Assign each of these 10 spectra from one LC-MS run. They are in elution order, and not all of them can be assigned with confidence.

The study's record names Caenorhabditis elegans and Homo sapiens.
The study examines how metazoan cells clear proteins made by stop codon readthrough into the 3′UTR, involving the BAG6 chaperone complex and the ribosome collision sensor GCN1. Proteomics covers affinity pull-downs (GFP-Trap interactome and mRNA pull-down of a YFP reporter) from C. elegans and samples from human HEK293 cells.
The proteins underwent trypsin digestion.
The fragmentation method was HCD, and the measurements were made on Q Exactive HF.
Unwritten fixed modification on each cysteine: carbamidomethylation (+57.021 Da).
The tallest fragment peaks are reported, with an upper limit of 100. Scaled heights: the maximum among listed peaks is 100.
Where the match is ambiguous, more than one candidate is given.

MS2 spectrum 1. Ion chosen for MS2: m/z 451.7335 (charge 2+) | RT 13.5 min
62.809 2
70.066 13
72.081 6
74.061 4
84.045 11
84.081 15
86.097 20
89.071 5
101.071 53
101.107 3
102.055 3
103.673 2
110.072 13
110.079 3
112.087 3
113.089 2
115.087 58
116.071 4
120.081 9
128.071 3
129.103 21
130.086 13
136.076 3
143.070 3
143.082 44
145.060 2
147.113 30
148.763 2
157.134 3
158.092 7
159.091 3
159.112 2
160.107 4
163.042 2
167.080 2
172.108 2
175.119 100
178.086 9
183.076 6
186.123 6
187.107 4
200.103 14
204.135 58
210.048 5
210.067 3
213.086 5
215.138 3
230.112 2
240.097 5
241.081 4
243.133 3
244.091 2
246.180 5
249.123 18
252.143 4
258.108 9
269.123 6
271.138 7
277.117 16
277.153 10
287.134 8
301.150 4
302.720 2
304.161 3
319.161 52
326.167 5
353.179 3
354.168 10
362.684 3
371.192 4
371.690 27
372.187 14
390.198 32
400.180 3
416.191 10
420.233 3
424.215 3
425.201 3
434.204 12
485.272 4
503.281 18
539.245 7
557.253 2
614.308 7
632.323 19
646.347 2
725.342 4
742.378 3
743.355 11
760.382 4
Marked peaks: 147.113: y1 +K | 204.135: y2 +G | 319.161: y3 +N[Deamidated] | 390.198: y4 +A | 503.281: y5 +L | 252.143: y5²⁺ | 632.323: y6 +E | 760.382: y7 +Q | 143.082: b2 +AA | 271.138: b3 +Q | 400.180: b4 +E | 129.103: y1-H2O | 130.086: y1-NH3 | 186.123: y2-H2O | 187.107: y2-NH3 | 301.150: y3-H2O | 614.308: y6-H2O | 742.378: y7-H2O | 743.355: y7-NH3 | 371.690: y7-H2O²⁺ | 372.187: y7-NH3²⁺ | 115.087: a2 | 172.108: internal AQ-CO | 200.103: internal AQ | 215.138: internal EL-CO | 230.112: internal QE-CO | 240.097: internal QE-H2O | 243.133: internal EL | 244.091: internal AN[Deamidated]G | 258.108: internal QE | 353.179: internal QEL-H2O | 371.192: internal QEL | 84.045: imm E-H2O | 84.081: imm K-NH3 | 86.097: imm L/I | 101.071: imm Q | 101.107: imm K | 102.055: imm E
Likeliest peptide: AAQELAN[Deamidated]GK (confidence 99%)
Theoretical neutral mass: 901.4505 Da | Precursor mass error: +2.1 ppm | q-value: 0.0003 | Species: Caenorhabditis elegans | Precursor neutral mass: 901.452 Da

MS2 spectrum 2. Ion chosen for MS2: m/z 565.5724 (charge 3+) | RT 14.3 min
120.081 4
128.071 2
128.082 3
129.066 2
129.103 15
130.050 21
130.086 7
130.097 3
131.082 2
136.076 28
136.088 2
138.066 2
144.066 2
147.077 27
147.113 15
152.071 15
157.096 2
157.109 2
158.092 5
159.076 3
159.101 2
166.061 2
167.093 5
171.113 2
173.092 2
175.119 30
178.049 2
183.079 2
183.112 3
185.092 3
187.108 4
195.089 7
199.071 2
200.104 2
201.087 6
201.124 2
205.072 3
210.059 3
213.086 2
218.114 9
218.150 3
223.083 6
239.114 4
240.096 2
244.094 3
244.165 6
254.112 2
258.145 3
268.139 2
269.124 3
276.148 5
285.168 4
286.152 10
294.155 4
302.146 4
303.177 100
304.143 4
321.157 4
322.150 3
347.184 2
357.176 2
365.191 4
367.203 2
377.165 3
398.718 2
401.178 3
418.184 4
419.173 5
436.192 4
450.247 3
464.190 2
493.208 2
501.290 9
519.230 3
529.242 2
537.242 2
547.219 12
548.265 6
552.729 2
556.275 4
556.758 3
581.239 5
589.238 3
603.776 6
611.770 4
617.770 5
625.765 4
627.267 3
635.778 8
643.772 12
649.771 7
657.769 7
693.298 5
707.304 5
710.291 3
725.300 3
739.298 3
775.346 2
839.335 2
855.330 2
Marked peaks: 147.077: y1 +Q | 218.114: y2 +A | 493.208: y8²⁺ | 304.143: b2 +M[Oxidation]R | 419.173: b3 +D | 710.291: b5 +QY | 839.335: b6 +E | 552.729: b8²⁺ +QH | 581.239: b9²⁺ +G | 657.769: b10²⁺ +H[Oxidation] | 739.298: b11²⁺ +Y | 129.066: y1-H2O | 130.050: y1-NH3 | 200.104: y2-H2O | 201.087: y2-NH3 | 276.148: a2 | 136.076: imm Y
Likeliest peptide: M[Oxidation]RDQYEQHGH[Oxidation]YAQ (confidence 65%); alternatively M[Oxidation]RDQYEQH[Oxidation]GHYAQ (confidence 5%)
Too few site-determining ions to place the modification firmly.
Precursor neutral mass: 1693.695 Da

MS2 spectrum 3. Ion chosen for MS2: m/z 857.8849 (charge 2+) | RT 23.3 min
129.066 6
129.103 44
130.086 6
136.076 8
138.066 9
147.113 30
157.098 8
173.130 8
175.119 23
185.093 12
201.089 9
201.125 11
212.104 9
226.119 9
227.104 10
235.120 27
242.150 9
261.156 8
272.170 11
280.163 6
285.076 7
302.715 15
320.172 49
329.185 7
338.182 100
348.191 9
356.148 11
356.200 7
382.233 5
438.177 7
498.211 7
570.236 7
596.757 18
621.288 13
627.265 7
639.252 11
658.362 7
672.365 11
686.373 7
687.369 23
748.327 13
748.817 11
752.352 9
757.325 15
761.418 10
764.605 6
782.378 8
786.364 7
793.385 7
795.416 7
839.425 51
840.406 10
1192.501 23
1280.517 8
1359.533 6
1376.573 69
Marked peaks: 147.113: y1 +K | 261.156: y2 +N | 348.191: y3 +S | 621.288: y6 +GTD | 1192.501: y11 | 596.757: y11²⁺ | 1376.573: y13 +PS | 757.325: y14²⁺ +H | 201.125: b2 +SL | 338.182: b3 +H | 129.103: y1-H2O | 130.086: y1-NH3 | 1359.533: y13-NH3 | 748.327: y14-H2O²⁺ | 748.817: y14-NH3²⁺ | 320.172: b3-H2O | 173.130: a2 | 157.098: internal PS-CO | 185.093: internal PS | 227.104: internal PE | 235.120: internal HP | 356.148: internal PEE | 627.265: internal PSPEES
Likeliest peptide: SLHPSPEESEGTDSNK via the M+1 peak (confidence 90%)
Theoretical neutral mass: 1712.7489 Da | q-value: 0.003 | Species: Caenorhabditis elegans | Precursor neutral mass: 1713.755 Da (M+1 peak)

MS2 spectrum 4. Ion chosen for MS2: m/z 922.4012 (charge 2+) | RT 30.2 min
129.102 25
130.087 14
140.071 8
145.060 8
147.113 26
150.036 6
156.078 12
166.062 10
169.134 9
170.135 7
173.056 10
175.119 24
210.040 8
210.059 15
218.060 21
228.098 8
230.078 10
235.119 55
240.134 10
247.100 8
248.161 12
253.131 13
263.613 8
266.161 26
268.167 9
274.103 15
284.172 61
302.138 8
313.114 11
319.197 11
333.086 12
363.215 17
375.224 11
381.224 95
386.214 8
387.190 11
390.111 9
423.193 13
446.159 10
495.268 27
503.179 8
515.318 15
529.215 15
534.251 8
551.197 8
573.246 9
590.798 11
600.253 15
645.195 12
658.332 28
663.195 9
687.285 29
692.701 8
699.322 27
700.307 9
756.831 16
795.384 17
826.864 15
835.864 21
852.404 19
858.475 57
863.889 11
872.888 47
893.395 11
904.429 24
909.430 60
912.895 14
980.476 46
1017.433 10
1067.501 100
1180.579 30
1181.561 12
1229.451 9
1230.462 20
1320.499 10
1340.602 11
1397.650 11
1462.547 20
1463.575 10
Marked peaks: 147.113: y1 +K | 284.172: y2 +H | 381.224: y3 +P | 495.268: y4 +N | 658.332: y5 +Y | 795.384: y6 +H | 852.404: y7 +G | 909.430: y8 +G | 980.476: y9 +A | 1067.501: y10 +S | 534.251: y10²⁺ | 1180.579: y11 +L | 590.798: y11²⁺ | 1340.602: y12 +C | 1397.650: y13 +G | 699.322: y13²⁺ | 756.831: y14²⁺ +N[Deamidated] | 835.864: y16²⁺ +TG | 893.395: y17²⁺ +D | 173.056: b2 +GD | 274.103: b3 +T | 446.159: b5 +GN[Deamidated] | 503.179: b6 +G | 663.195: b7 +C | 1462.547: b15 | 129.102: y1-H2O | 130.087: y1-NH3 | 266.161: y2-H2O | 363.215: y3-H2O | 826.864: y16-H2O²⁺ | 313.114: b4-H2O | 645.195: b7-H2O | 145.060: a2 | 912.895: precursor-H2O²⁺ | 218.060: internal GC | 230.078: internal GN[Deamidated]G | 235.119: internal PH | 333.086: internal N[Deamidated]GC
Likeliest peptide: GDTGN[Deamidated]GCLSAGGHYNPHK via the M+1 peak (confidence 90%)
Theoretical neutral mass: 1841.7751 Da | Species: Caenorhabditis elegans | Precursor neutral mass: 1842.788 Da (M+1 peak)

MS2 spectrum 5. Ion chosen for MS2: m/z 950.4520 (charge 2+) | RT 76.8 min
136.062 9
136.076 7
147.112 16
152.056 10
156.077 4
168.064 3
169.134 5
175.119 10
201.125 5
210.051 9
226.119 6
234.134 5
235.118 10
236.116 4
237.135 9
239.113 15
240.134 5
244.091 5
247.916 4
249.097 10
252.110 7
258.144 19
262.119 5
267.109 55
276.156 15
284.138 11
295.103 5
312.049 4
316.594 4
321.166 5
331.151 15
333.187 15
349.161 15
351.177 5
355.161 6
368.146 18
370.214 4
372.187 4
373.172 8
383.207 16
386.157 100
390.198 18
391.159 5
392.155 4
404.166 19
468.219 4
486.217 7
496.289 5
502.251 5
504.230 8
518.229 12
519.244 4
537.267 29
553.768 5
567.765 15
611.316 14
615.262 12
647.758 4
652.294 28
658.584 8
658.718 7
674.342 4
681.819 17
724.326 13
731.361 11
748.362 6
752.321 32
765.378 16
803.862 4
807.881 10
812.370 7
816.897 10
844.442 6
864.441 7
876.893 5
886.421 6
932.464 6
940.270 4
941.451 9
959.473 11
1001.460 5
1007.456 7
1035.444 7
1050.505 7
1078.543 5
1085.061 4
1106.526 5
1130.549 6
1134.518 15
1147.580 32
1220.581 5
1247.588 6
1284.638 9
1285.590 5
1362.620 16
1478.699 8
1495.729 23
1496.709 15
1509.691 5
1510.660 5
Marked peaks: 147.112: y1 +K | 276.156: y2 +E | 390.198: y3 +N | 537.267: y4 +F | 652.294: y5 +D | 765.378: y6 +I | 864.441: y7 +V | 1050.505: y8 +W | 1147.580: y9 +P | 1284.638: y10 +H | 1495.729: y12 +PN | 748.362: y12²⁺ | 816.897: y13²⁺ +H | 267.109: b2 +HE | 404.166: b3 +H | 615.262: b5 +PN | 752.321: b6 +H | 1035.444: b8 +PW | 518.229: b8²⁺ | 1134.518: b9 +V | 567.765: b9²⁺ | 1247.588: b10 +I | 1362.620: b11 +D | 681.819: b11²⁺ | 1509.691: b12 +F | 812.370: b13²⁺ +N | 876.893: b14²⁺ +E | 258.144: y2-H2O | 372.187: y3-H2O | 373.172: y3-NH3 | 1130.549: y9-NH3 | 1478.699: y12-NH3 | 807.881: y13-H2O²⁺ | 249.097: b2-H2O | 386.157: b3-H2O | 803.862: b13-NH3²⁺ | 239.113: a2 | 724.326: a6 | 1007.456: a8 | 1106.526: a9 | 941.451: precursor-NH3²⁺ | 235.118: internal HP | 244.091: internal NE | 252.110: internal NH | 262.119: internal FN | 284.138: internal PW | 349.161: internal HPN | 383.207: internal PWV | 391.159: internal FNE | 486.217: internal HPNH | 496.289: internal PWVI | 611.316: internal PWVID | 731.361: internal PNHPWV
Likeliest peptide: HEHPNHPWVIDFNEK via the M+1 peak (confidence 99%)
Theoretical neutral mass: 1897.8860 Da | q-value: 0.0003 | Species: Caenorhabditis elegans | Precursor neutral mass: 1898.889 Da (M+1 peak)

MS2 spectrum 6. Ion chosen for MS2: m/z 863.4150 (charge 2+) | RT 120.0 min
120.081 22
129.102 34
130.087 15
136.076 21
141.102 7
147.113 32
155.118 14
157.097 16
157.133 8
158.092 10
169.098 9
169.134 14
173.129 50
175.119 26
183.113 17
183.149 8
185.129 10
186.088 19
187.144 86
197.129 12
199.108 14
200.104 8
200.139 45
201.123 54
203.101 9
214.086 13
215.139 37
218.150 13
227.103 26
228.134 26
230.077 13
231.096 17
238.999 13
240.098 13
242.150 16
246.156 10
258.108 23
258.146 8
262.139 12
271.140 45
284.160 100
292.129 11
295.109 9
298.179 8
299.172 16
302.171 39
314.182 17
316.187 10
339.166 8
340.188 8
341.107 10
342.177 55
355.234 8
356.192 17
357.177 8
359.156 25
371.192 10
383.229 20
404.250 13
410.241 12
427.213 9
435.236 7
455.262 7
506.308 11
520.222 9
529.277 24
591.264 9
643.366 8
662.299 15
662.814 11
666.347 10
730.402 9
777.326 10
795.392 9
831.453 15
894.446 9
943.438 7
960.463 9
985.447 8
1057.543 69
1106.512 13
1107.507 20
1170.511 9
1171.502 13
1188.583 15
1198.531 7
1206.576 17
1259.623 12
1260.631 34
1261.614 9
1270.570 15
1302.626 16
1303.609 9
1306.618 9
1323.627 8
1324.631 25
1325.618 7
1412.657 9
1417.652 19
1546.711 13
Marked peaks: 147.113: y1 +K | 520.222: y4 +DEE | 591.264: y5 +A | 662.299: y6 +A | 777.326: y7 +D | 157.097: b2 +GV | 271.140: b3 +N | 342.177: b4 +A | 455.262: b5 +I | 130.087: y1-NH3 | 258.146: y2-H2O | 129.102: a2 | 314.182: a4 | 120.081: imm F
Likeliest peptide: GVNAIVFM[Oxidation]VDAADEEK via the M+2 peak (confidence 90%)
Theoretical neutral mass: 1722.8135 Da | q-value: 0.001 | Species: Caenorhabditis elegans | Precursor neutral mass: 1724.815 Da (M+2 peak)

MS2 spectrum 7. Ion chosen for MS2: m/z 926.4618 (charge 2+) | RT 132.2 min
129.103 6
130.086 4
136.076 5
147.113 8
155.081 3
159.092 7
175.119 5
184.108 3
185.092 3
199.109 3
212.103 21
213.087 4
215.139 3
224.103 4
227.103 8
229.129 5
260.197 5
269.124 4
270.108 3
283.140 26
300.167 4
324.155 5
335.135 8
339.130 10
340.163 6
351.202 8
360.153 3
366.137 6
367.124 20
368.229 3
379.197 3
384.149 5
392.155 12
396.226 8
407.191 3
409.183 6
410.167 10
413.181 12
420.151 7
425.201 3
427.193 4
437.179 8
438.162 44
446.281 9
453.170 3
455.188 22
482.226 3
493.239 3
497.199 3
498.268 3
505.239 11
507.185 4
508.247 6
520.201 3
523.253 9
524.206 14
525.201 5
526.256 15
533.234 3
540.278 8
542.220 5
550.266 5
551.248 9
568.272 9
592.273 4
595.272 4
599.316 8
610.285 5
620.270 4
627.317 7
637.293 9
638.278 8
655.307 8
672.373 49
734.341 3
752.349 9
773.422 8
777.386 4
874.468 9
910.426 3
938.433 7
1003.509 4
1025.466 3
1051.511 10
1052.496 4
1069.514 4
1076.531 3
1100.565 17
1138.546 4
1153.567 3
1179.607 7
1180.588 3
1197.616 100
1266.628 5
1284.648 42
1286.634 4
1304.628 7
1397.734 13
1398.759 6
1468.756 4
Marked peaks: 147.113: y1 +K | 260.197: y2 +I | 446.281: y3 +W | 672.373: y5 +PE | 773.422: y6 +T | 874.468: y7 +T | 1003.509: y8 +E | 1100.565: y9 +P | 1197.616: y10 +P | 599.316: y10²⁺ | 1284.648: y11 +S | 1397.734: y12 +L | 1468.756: y13 +A | 270.108: b3 +N[Deamidated]GP | 384.149: b4 +N | 455.188: b5 +A | 568.272: b6 +L | 655.307: b7 +S | 752.349: b8 +P | 129.103: y1-H2O | 130.086: y1-NH3 | 1179.607: y10-H2O | 1180.588: y10-NH3 | 1266.628: y11-H2O | 366.137: b4-H2O | 367.124: b4-NH3 | 437.179: b5-H2O | 438.162: b5-NH3 | 550.266: b6-H2O | 551.248: b6-NH3 | 637.293: b7-H2O | 638.278: b7-NH3 | 734.341: b8-H2O | 427.193: a5 | 540.278: a6 | 155.081: internal GP | 184.108: internal PN-CO | 185.092: internal SP | 199.109: internal TP | 212.103: internal PN | 227.103: internal PE | 269.124: internal GPN | 283.140: internal PNA | 324.155: internal PPE | 340.163: internal GPNA | 396.226: internal PNAL | 413.181: internal PEW | 425.201: internal PPET | 159.092: imm W
Likeliest peptide: N[Deamidated]GPNALSPPETTPEWIK (confidence 70%); alternatively NGPN[Deamidated]ALSPPETTPEWIK (confidence 25%)
Too few site-determining ions to place the modification firmly.
Species: Caenorhabditis elegans | Precursor neutral mass: 1850.909 Da

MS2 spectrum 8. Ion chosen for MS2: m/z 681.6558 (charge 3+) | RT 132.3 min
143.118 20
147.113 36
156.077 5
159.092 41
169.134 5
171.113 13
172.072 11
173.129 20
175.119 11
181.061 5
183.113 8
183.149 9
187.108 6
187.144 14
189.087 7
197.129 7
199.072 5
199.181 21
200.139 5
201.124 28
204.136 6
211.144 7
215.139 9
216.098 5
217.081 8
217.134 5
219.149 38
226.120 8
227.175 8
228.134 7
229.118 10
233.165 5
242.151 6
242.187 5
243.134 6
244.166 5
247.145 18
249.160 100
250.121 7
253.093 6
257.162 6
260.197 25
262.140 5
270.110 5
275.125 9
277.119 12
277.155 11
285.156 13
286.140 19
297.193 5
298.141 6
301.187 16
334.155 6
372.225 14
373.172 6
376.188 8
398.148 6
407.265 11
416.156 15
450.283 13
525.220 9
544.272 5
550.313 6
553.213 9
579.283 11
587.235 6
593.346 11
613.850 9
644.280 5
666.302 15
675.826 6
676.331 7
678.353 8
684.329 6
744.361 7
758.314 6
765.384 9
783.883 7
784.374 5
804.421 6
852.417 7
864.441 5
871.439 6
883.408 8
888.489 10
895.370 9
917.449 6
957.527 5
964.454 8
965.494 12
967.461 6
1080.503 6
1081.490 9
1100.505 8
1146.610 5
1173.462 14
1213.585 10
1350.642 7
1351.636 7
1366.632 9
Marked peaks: 147.113: y1 +K | 260.197: y2 +L | 407.265: y3 +F | 204.136: y3²⁺ | 593.346: y4 +W | 871.439: y6 +YD | 1100.505: y8 +ND | 1213.585: y9 +L | 1350.642: y10 +H | 675.826: y10²⁺ | 744.361: y11²⁺ +H | 883.408: y13²⁺ +YD | 277.155: b2 +YI | 242.187: y2-H2O | 249.160: a2 | 416.156: internal YDH | 553.213: internal YDHH | 159.092: imm W | 676.331: y10²⁺ isotope | 1351.636: y10 isotope
Likeliest peptide: YIYDHHLNDYDWFLK via the M+1 peak (confidence 99%)
Theoretical neutral mass: 2040.9370 Da | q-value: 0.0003 | Species: Caenorhabditis elegans | Precursor neutral mass: 2041.946 Da (M+1 peak)

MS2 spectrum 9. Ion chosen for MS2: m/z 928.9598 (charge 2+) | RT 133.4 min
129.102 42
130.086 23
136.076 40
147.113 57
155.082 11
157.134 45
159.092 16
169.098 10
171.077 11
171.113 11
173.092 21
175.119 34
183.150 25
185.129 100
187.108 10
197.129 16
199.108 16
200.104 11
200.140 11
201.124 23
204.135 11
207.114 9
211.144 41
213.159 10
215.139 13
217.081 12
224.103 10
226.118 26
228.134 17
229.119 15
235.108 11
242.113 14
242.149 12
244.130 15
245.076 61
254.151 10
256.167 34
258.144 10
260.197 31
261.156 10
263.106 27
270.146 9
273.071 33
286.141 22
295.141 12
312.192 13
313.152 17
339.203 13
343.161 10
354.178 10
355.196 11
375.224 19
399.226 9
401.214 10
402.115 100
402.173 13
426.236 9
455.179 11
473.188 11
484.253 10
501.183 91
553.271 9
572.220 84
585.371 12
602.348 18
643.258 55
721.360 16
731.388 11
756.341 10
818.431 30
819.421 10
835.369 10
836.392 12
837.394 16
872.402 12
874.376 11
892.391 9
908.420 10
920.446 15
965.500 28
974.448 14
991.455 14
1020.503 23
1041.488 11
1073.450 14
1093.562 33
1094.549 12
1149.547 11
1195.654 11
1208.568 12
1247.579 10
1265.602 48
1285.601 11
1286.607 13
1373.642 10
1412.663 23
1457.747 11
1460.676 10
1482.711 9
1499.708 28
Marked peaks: 147.113: y1 +K | 260.197: y2 +I | 375.224: y3 +D | 602.348: y5 +NL | 731.388: y6 +E | 818.431: y7 +S | 965.500: y8 +F | 1093.562: y10 +GA | 1208.568: y11 +D | 1265.602: y12 +G | 1412.663: y13 +F | 1499.708: y14 +S | 836.392: y16²⁺ +AT | 185.129: b2 +IA | 256.167: b3 +A | 129.102: y1-H2O | 130.086: y1-NH3 | 1247.579: y12-H2O | 339.203: b4-H2O | 426.236: b5-H2O | 157.134: a2 | 226.118: internal AAT-H2O | 244.130: internal AAT | 343.161: internal NLD
Likeliest peptide: IAATSFGDGAFSENLDIK via the M+1 peak (confidence 99%)
Theoretical neutral mass: 1854.9000 Da | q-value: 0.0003 | Species: Caenorhabditis elegans | Precursor neutral mass: 1855.905 Da (M+1 peak)

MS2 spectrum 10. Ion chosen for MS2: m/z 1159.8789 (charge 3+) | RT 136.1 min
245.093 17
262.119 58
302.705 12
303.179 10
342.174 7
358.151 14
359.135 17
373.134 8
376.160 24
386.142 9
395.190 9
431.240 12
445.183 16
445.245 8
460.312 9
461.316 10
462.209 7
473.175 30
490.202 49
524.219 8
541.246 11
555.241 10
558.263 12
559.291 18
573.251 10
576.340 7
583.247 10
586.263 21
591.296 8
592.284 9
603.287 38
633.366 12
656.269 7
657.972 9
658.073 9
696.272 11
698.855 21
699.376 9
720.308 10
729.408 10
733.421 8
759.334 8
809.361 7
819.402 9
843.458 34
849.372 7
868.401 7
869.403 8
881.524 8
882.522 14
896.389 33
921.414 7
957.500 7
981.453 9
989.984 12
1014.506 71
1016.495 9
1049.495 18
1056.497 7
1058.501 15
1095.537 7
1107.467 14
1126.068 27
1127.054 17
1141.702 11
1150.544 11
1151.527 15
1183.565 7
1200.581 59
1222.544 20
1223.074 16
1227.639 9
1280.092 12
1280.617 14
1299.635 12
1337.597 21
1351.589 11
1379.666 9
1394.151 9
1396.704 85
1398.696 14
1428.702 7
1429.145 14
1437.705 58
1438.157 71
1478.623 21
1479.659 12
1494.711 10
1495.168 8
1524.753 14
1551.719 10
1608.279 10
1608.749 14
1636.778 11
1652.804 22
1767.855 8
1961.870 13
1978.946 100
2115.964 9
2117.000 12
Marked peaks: 303.179: y2 +QR | 431.240: y3 +Q | 559.291: y4 +Q | 729.408: y6 +GL | 843.458: y7 +N | 957.500: y8 +N | 1014.506: y9 +G | 1200.581: y10 +W | 1299.635: y11 +V | 1396.704: y12 +P | 698.855: y12²⁺ | 1524.753: y13 +Q | 1652.804: y14 +Q | 1767.855: y15 +D | 1978.946: y17 +PN | 989.984: y17²⁺ | 1058.501: y18²⁺ +H | 1151.527: y19²⁺ +W | 1280.092: y22²⁺ +DAA | 1337.597: y23²⁺ +D | 1394.151: y24²⁺ +I | 1608.279: y28²⁺ | 262.119: b2 +NF | 376.160: b3 +N | 490.202: b4 +N | 603.287: b5 +I | 1183.565: y10-NH3 | 592.284: y10-NH3²⁺ | 1379.666: y12-NH3 | 981.453: y17-NH3²⁺ | 1049.495: y18-H2O²⁺ | 1429.145: y25-NH3²⁺ | 245.093: b2-NH3 | 358.151: b3-H2O | 359.135: b3-NH3 | 473.175: b4-NH3 | 586.263: b5-NH3 | 1223.074: b21-H2O²⁺ | 462.209: a4 | 342.174: internal NNI | 373.134: internal DDAA | 583.247: internal PNDQQ
Likeliest peptide: NFNNISIDDAAWHPNDQQPVWGNNGLQQQR via the M+1 peak (confidence 99%)
Theoretical neutral mass: 3475.6042 Da | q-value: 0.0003 | Species: Caenorhabditis elegans | Precursor neutral mass: 3476.615 Da (M+1 peak)